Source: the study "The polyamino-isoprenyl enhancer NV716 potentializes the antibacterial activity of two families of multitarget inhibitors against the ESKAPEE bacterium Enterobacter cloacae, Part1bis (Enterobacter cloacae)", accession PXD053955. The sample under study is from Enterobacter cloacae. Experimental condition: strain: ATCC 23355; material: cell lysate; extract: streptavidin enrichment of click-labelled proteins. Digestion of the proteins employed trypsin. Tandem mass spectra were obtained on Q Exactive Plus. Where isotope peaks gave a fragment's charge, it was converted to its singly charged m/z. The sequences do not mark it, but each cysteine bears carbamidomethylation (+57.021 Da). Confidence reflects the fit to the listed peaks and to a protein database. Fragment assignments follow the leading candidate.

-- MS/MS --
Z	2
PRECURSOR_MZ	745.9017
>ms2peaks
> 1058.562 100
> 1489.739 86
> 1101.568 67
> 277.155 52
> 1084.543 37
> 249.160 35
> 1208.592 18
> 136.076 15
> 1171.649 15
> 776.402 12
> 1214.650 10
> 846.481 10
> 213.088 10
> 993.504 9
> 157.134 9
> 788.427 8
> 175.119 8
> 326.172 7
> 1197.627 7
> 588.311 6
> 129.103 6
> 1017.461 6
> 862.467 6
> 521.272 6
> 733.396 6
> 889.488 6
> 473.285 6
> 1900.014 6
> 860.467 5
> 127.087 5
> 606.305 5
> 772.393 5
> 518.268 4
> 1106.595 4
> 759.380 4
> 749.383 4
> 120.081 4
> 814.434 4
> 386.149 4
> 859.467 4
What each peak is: {"175.119": "y1", "518.268": "y5", "776.402": "y7", "889.488": "y8", "1101.568": "y10", "1214.650": "y11", "277.155": "b2", "759.380": "y7-NH3", "1084.543": "y10-NH3", "1197.627": "y11-NH3", "249.160": "a2", "213.088": "int PD", "326.172": "int LPD", "136.076": "imm. Y"}
Ranking:
- LYLPDIK(+43.01)SSNAAR, probability 0.90
PTMs: carbamylation on K7
Precursor mass error: -0.0 ppm
Backbone bonds with an ion: 6 of 12
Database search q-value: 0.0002
Order not shown by the fragments: L1-Y2, P4-D5, K7-S8, S9-A12